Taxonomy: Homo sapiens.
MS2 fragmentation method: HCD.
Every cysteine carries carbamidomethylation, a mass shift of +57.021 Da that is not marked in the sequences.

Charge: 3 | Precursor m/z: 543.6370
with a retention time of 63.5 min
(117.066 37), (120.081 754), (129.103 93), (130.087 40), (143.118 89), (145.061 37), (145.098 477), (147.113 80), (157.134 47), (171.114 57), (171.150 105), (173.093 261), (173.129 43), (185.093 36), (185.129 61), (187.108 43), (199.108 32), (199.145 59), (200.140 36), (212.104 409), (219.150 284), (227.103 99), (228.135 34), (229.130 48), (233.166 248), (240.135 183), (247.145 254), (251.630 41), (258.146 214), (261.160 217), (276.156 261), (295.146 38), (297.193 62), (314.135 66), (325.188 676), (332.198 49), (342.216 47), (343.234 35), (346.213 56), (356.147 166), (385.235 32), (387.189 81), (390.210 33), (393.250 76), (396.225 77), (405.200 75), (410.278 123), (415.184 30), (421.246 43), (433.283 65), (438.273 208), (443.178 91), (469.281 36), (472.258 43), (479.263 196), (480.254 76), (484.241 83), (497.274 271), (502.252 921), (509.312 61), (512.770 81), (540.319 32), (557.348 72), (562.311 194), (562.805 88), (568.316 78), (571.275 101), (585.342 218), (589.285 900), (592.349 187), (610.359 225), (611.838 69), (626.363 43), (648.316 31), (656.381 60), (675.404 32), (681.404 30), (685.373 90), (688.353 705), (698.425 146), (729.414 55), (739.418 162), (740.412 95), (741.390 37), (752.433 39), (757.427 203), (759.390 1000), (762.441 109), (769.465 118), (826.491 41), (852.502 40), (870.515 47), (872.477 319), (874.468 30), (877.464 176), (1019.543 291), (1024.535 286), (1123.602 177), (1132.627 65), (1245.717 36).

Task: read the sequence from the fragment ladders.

From precursor m/z 543.6370 and charge 3+, the neutral mass comes to 1627.889 Da.

y-ion ladder, read starting at the C-terminus, from H2O plus a proton (19.018):
y1 147.113: +128.095 = K
y2 276.156: +129.043 = E
y3 405.200: +129.044 = E
y4 502.252: +97.052 = P
y5 589.285: +87.033 = S
y6 688.353: +99.068 = V
y7 759.390: +71.037 = A
y8 872.477: +113.087 = L/I
y9 1019.543: +147.066 = F
y10 1132.627: +113.084 = L/I
y11 1245.717: +113.090 = L/I
MH+ minus the last y ion: 383.18 = a gap (residues unknown)

The b series goes from the N-terminus, and its starting value is a proton (1.007):
b2 173.093: +172.086 = perhaps A + T (order unknown)
b 497.274: +324.181 = a gap (residues unknown)
b 610.359: +113.085 = L/I
b 757.427: +147.068 = F
b 870.515: +113.088 = L/I

The complement of y 1245.717 lies 211.09 from b 173.093: perhaps N + P (order unknown)

These steps get as far as <172.086><211.09>LLFLAVSPEEK, leaving the gaps open. L is written for L/I.

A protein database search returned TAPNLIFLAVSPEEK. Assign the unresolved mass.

172.086 Da is TA, whose residues add up to 172.085.
211.09 Da is PN, whose residues add up to 211.096.
Whole peptide: calculated 1627.882 Da, measured 1627.889.

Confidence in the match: 99%
Fragment annotation: imm F = 120.08, y1-H2O = 129.10, y1-NH3 = 130.09, internal AV-CO = 143.12, a2 = 145.10, y1 = 147.11, internal LA-CO = 157.13, internal AV = 171.11, b2 = 173.09, internal SP = 185.09, internal LA = 185.13, internal VS = 187.11, internal PE-CO = 199.11, internal NL-CO = 200.14, internal PN = 212.10, internal PE = 227.10, internal NL = 228.14, internal IF-CO = 233.17, y4++ = 251.63, y2-H2O = 258.15, internal IF = 261.16, y2 = 276.16, y5++ = 295.15, internal SPE = 314.14, internal PNL = 325.19, internal FLA = 332.20, internal PEE = 356.15, y3-H2O = 387.19, internal APNL = 396.23, y3 = 405.20, internal PNLI = 438.27, internal SPEE = 443.18, a5 = 469.28, b5-H2O = 479.26, y4-H2O = 484.24, b5 = 497.27, y4 = 502.25, y5-H2O = 571.28, internal PNLIF = 585.34, y5 = 589.29, b6-H2O = 592.35, b6 = 610.36, y6 = 688.35, internal PNLIFL = 698.43, b7-H2O = 739.42, b7 = 757.43, y7 = 759.39, b8-H2O = 852.50, b8 = 870.52, y8 = 872.48, y9 = 1019.54, y10 = 1132.63, y11 = 1245.72